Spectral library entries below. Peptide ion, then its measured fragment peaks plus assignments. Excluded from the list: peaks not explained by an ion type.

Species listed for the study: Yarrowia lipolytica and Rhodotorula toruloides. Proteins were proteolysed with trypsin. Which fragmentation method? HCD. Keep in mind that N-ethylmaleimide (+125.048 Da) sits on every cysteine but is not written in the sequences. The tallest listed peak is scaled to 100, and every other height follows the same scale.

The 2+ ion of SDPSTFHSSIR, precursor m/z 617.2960
110.070 : 4 (immonium H)
157.096 : 2 (internal PS-CO)
175.118 : 12 (y1)
185.091 : 3 (internal PS)
203.065 : 4 (b2)
424.225 : 7 (y7(2+))
462.268 : 9 (y4)
467.740 : 7 (y8(2+))
507.265 : 7 (y9-H2O(2+))
516.266 : 100 (y9(2+))
573.781 : 3 (y10(2+))
599.324 : 20 (y5)
608.292 : 5 (precursor-H2O(2+))
746.394 : 13 (y6)
847.441 : 14 (y7)
934.471 : 14 (y8)
1031.533 : 12 (y9)
Conf.: confident